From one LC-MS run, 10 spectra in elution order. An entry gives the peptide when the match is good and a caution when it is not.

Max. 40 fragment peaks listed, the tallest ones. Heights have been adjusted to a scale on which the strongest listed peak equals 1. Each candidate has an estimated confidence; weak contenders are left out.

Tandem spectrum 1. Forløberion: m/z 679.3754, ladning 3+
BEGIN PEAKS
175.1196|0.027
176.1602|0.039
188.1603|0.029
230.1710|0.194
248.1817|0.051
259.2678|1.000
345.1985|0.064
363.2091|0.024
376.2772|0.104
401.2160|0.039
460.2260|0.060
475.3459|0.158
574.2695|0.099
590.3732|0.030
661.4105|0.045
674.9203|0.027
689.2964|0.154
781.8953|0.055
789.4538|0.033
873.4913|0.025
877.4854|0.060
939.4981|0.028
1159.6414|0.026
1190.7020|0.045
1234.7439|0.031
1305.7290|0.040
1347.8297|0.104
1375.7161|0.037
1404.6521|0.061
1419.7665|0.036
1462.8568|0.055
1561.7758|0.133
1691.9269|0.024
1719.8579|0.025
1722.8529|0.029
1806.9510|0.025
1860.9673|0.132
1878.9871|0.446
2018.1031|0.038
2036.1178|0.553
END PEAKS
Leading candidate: [TMT6plex]-DN[Deamidated]NDIK[TMT6plex]SEADVK[TMT6plex]
Posterior probability: 95%
Next best: [TMT6plex]-DNN[Deamidated]DIK[TMT6plex]SEADVK[TMT6plex] [5%]
Localization is not certain.
Fragment matches, taking the likeliest candidate: 230.17 is intact tag, 345.20 is b1, 376.28 is y1, 460.23 is b2, 475.35 is y2, 574.27 is b3, 590.37 is y3, 661.41 is y4, 689.30 is b4, 877.49 is y6, 1159.64 is b6, 1234.74 is y7, 1347.83 is y8, 1375.72 is b8, 1462.86 is y9, 1561.78 is b10, 1691.93 is y11, 2036.12 is prec

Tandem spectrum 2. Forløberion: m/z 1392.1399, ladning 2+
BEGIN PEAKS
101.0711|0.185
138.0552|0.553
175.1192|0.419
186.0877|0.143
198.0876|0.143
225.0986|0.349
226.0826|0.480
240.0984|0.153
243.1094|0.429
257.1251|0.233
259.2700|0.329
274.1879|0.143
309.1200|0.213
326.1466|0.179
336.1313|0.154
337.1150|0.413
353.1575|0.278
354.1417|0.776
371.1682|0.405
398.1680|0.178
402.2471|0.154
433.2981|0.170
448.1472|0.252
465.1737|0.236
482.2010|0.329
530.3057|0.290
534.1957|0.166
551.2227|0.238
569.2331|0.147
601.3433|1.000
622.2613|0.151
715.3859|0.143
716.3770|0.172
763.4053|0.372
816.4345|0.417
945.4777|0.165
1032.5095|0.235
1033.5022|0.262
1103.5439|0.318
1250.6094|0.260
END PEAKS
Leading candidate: QNQQSAAGQGQFGTEFASETDAQQVR
Posterior probability: 90%
Next best: none in contention
Fragment matches: 101.07 is a1, 175.12 is y1, 186.09 is internal GQ, 225.10 is b2-H2O, 226.08 is b2-NH3, 243.11 is b2, 257.13 is internal QQ, 274.19 is y2, 353.16 is b3-H2O, 354.14 is b3-NH3, 371.17 is b3, 402.25 is y3, 482.20 is b4-NH3, 530.31 is y4, 569.23 is b5-NH3, 601.34 is y5, 716.38 is y6, 1033.50 is y9

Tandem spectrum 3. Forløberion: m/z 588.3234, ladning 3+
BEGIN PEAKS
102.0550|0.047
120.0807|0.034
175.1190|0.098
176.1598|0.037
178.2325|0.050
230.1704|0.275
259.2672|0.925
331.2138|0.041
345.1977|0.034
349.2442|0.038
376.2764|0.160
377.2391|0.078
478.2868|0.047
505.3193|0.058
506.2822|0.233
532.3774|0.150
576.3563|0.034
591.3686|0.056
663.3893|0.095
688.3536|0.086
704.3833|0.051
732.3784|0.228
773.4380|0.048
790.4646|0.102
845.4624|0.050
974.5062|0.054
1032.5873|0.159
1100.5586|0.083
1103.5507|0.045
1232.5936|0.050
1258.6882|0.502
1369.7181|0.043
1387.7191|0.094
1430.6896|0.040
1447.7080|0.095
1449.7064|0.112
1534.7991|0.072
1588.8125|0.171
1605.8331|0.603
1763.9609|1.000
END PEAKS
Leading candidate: [TMT6plex]-N[Deamidated]QNTIEEINTK[TMT6plex]
Posterior probability: 30%
Next best: something else [70%]
Fragment matches: 102.06 is immonium E, 230.17 is intact tag, 345.20 is b1, 376.28 is y1, 591.37 is y3, 688.35 is b4

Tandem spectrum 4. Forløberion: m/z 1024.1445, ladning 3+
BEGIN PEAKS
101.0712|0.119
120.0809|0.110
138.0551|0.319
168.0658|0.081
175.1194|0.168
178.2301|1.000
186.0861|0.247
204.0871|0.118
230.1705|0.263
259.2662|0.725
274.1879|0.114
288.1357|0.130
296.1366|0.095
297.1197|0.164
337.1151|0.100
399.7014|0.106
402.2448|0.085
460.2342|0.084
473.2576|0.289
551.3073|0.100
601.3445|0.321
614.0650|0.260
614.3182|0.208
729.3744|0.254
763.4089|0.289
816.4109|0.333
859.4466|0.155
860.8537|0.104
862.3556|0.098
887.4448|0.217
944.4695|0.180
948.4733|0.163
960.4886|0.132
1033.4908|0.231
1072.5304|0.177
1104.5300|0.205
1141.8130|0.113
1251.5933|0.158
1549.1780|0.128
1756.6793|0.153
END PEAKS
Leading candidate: [TMT6plex]-QN[Deamidated]QQSAGQQGQFGTEFASETDAQQVR
Posterior probability: 80%
Next best: [TMT6plex]-Q[Deamidated]NQQSAGQQGQFGTEFASETDAQQVR [20%]
Localization is not certain.
Fragment matches, taking the likeliest candidate: 101.07 is immonium Q, 120.08 is immonium F, 175.12 is y1, 230.17 is intact tag, 274.19 is y2, 402.24 is y3, 473.26 is b2, 601.34 is y5, 729.37 is b4, 816.41 is b5, 859.45 is a6, 887.44 is b6, 944.47 is b7, 1033.49 is y9, 1072.53 is b8, 1104.53 is y10, 1251.59 is y11

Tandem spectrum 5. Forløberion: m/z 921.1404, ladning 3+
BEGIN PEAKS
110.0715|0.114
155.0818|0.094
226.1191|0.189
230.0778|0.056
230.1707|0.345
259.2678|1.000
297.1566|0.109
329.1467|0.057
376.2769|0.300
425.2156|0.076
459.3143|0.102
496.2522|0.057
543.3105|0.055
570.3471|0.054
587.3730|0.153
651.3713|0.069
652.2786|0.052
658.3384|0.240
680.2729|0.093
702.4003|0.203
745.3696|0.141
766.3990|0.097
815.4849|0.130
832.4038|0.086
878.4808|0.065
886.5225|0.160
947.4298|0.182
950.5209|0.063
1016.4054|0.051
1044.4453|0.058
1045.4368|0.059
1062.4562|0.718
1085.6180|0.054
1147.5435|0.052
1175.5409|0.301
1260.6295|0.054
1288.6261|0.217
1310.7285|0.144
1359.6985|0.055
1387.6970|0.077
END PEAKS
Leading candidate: [TMT6plex]-ANQN[Deamidated]SSN[Deamidated]DLLVPGAAQAIDQM[Oxidation]K[TMT6plex]
Posterior probability: 95%
Next best: none in contention
Fragment matches: 155.08 is internal PG, 226.12 is internal PGA, 230.17 is intact tag, 297.16 is internal PGAA, 376.28 is y1, 425.22 is internal PGAAQ, 459.31 is y2-CH4SO, 496.25 is internal PGAAQA, 543.31 is b3, 587.37 is y3-CH4SO, 651.37 is y3, 658.34 is b4, 702.40 is y4-CH4SO, 745.37 is b5, 766.40 is y4, 815.48 is y5-CH4SO, 832.40 is b6, 886.52 is y6-CH4SO, 947.43 is b7, 950.52 is y6, 1044.45 is b8-H2O, 1045.44 is b8-NH3, 1062.46 is b8, 1085.62 is y8-CH4SO, 1147.54 is a9, 1175.54 is b9, 1260.63 is a10, 1288.63 is b10, 1310.73 is y11-CH4SO, 1359.70 is a11, 1387.70 is b11

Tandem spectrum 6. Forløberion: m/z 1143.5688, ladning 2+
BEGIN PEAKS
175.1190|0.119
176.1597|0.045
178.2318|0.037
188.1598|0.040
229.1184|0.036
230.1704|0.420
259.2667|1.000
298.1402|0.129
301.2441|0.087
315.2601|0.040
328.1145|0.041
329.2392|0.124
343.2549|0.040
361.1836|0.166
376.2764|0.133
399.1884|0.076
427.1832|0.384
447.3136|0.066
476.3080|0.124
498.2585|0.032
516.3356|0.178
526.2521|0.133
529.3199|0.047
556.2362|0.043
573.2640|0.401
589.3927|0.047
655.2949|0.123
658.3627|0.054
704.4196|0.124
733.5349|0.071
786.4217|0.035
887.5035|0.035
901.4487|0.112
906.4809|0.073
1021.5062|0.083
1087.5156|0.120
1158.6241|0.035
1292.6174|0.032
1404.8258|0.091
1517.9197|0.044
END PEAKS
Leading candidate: [TMT6plex]-LGEEQN[Deamidated]ADILIATDPDADR
Posterior probability: 98%
Next best: none in contention
Fragment matches: 175.12 is y1, 230.17 is intact tag, 315.26 is a1, 328.11 is internal DPD, 343.25 is b1, 361.18 is y3, 529.32 is b3, 556.24 is y5-NH3, 573.26 is y5, 658.36 is b4, 786.42 is b5, 901.45 is b6, 1087.52 is b8

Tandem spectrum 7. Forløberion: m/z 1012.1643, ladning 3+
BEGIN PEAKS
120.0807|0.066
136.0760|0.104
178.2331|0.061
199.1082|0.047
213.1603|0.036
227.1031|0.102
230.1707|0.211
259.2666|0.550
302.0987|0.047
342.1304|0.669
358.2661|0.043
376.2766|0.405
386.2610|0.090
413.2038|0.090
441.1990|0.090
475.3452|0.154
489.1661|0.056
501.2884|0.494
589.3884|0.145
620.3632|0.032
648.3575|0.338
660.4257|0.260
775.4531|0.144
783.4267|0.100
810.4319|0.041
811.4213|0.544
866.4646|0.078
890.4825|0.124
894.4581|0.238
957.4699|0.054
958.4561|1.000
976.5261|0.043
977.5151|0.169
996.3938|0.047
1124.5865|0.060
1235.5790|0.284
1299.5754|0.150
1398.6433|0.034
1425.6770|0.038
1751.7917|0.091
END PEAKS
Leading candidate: [TMT6plex]-GVN[Deamidated]FYM[Oxidation]PEDVLVADDFSNDANVK[TMT6plex]
Posterior probability: 99%
Next best: none in contention
Fragment matches: 120.08 is immonium F, 136.08 is immonium Y, 199.11 is internal PE-CO, 213.16 is internal VL, 227.10 is internal PE, 230.17 is intact tag, 302.10 is internal ADD, 342.13 is internal PED, 358.27 is a2, 376.28 is y1, 386.26 is b2, 441.20 is internal PEDV, 475.35 is y2, 489.17 is internal M[Oxidation]PED, 501.29 is b3, 589.39 is y3, 620.36 is a4, 648.36 is b4, 660.43 is y4, 775.45 is y5, 783.43 is a5, 811.42 is b5, 894.46 is b6-CH4SO, 958.46 is b6, 976.53 is y7, 1235.58 is b9-CH4SO, 1299.58 is b9, 1398.64 is b10

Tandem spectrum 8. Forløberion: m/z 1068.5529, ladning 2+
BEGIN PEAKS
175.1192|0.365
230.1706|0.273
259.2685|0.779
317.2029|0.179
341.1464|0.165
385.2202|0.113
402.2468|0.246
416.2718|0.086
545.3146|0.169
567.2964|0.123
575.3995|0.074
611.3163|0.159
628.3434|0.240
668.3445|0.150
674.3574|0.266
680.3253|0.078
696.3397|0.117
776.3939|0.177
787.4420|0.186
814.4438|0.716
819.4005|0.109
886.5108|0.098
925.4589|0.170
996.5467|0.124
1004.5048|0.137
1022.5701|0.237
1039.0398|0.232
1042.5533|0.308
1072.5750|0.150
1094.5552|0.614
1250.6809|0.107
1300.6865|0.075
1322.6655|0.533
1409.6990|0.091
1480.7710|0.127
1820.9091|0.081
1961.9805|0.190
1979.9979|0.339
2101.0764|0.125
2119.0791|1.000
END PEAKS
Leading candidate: unidentified

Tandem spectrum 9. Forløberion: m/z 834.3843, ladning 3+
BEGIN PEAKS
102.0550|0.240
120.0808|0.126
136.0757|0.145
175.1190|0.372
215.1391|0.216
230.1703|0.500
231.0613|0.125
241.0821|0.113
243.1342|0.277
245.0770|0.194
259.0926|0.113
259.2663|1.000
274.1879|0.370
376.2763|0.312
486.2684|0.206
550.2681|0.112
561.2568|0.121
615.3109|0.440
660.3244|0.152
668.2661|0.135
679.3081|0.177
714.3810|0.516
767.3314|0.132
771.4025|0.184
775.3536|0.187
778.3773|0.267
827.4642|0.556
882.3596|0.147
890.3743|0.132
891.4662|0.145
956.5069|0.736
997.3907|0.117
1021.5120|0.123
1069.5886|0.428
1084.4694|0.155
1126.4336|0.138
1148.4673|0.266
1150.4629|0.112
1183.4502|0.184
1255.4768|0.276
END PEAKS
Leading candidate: [TMT6plex]-C[Carbamidomethyl]DM[Dioxidation]VDDEELLELVEM[Oxidation]EVR
Posterior probability: 90%
Next best: none in contention
Fragment matches: 102.06 is immonium E, 175.12 is y1, 230.17 is intact tag, 274.19 is y2, 486.27 is y4-CH4SO, 550.27 is y4, 615.31 is y5-CH4SO, 668.27 is b3, 679.31 is y5, 714.38 is y6-CH4SO, 767.33 is b4, 778.38 is y6, 827.46 is y7-CH4SO, 882.36 is b5, 891.47 is y7, 956.51 is y8-CH4SO, 997.39 is b6, 1069.59 is y9-CH4SO, 1126.43 is b7, 1255.48 is b8

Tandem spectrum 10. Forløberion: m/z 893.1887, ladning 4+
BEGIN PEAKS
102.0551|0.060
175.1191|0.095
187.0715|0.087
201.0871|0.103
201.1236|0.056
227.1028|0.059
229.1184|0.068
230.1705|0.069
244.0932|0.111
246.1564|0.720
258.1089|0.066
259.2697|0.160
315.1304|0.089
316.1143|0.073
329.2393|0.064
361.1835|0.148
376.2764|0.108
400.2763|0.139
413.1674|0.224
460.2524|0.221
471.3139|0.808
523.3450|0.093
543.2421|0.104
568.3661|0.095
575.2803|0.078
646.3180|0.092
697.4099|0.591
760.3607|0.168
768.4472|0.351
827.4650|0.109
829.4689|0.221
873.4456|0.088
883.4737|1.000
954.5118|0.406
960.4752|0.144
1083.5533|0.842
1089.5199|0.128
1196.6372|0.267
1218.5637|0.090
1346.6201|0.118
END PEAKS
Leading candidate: [TMT6plex]-VAAPEADAELIDLDQAIEEGAEESLNADVN[Deamidated]AR selected as M+1
Posterior probability: 90%
Next best: none in contention
Fragment matches: 102.06 is immonium E, 175.12 is y1, 187.07 is internal AD, 201.09 is internal EA, 201.12 is internal SL, 227.10 is internal PE, 229.12 is internal ID, 230.17 is intact tag, 244.09 is internal DQ, 246.16 is y2, 258.11 is internal ADA, 315.13 is internal DQA, 316.11 is internal EAD, 329.24 is b1, 361.18 is y3, 400.28 is b2, 413.17 is internal PEAD, 460.25 is y4, 471.31 is b3, 568.37 is b4, 575.28 is y5, 646.32 is y6, 697.41 is b5, 760.36 is y7, 768.45 is b6, 873.45 is y8, 883.47 is b7, 954.51 is b8, 960.48 is y9, 1083.55 is b9, 1089.52 is y10, 1196.64 is b10, 1218.56 is y11, 1346.62 is y13

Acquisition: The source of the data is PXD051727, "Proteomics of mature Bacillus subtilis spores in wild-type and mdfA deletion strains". Sample species: Bacillus subtilis PY79. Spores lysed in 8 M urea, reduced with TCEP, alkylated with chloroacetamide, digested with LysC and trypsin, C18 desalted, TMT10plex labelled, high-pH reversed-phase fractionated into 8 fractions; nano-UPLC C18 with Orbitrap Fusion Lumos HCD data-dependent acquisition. Sample conditions: strain: PY79; material: mature spores; extract: high pH reversed-phase peptide fraction; fraction: 1. The peptides result from digestion with trypsin.